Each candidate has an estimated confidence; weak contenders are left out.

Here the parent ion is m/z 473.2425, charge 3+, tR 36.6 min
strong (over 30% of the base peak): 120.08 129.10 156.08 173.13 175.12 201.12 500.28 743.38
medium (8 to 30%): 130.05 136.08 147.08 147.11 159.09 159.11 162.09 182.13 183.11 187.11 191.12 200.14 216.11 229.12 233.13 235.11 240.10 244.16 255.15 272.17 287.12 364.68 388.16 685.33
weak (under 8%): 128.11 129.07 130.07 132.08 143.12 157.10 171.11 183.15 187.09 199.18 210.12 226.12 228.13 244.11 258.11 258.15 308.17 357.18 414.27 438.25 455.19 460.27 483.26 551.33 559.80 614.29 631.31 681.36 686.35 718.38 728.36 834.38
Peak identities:
* 156.08 = y1 +H
* 287.12 = y2 +M
* 388.16 = y3 +T
* 834.38 = y7
* 229.12 = b2 +VE
* 357.18 = b3 +Q
* 201.12 = a2
* 120.08 = imm F
Candidates, best first:
  VEQVKFDALTMH | confident
Elemental formula: C63H100N16O19S
Theoretical neutral mass: 1416.7071 Da
Error: -1.0 ppm
Matched intensity: 24%
Backbone bonds with an ion: 6 of 11
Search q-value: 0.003
Source protein: Villin-1 (Vil1, Q62468)
Protein positions: 370-381
Specificity: one end was not made by the enzyme
Order not shown by the fragments: V1-E2, V4-K5, F6-L9

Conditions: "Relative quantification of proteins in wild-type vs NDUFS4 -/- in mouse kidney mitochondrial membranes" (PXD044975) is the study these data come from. The material is from Mus musculus. Conditions of this sample: material: kidney mitochondrial membranes; genotype: wild type; health: healthy; time: age 4-5 weeks. Cleaved with trypsin. These are HCD spectra acquired on Q Exactive HF.